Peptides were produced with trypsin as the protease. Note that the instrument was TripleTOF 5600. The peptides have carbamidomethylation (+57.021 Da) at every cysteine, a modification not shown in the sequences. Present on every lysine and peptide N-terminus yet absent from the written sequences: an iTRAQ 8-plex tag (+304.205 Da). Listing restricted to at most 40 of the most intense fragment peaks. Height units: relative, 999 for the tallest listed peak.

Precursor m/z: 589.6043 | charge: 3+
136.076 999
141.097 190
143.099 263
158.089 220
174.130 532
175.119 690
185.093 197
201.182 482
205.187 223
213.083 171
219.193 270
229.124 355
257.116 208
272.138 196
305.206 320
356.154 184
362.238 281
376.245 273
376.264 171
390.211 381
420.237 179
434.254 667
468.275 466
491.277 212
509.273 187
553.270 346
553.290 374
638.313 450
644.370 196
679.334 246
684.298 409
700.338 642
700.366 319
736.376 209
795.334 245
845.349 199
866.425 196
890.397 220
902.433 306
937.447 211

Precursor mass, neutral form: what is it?
Computed: 1765.791 Da. Method: (m/z − 1.00728) × 3.

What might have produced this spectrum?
{"EMNDAAMFYTNR": "99%"}

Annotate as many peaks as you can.
136.076: immonium Y, 175.119: y1, 272.138: y2-NH3, 390.211: y3, 434.254: b1, 553.270: y4, 679.334: b3, 700.338: y5

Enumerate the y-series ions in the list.
y1, y3, y4 and y5.